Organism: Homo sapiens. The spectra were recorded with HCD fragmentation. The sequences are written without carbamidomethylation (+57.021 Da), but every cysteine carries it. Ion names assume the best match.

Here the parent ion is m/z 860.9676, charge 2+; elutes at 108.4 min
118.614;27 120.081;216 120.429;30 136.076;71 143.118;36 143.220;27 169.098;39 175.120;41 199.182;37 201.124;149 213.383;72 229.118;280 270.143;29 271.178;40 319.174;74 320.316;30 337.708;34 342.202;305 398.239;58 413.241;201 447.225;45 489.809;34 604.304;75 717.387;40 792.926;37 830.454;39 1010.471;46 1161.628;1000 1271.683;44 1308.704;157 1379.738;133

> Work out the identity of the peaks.
175.120 (y1 +R), 319.174 (y3 +SG), 604.304 (y6 +GID), 717.387 (y7 +L), 1161.628 (y11), 1308.704 (y12 +F), 1379.738 (y13 +A), 229.118 (b2 +DL), 342.202 (b3 +L), 413.241 (b4 +A), 201.124 (a2), 169.098 (PA internal), 120.081 (F immonium), 136.076 (Y immonium)

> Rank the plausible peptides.
DLLAFPAYLLGIDSGR - 0.99

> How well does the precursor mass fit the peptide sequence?
Taking 860.9671 as the calculated m/z, the error equals +0.6 ppm.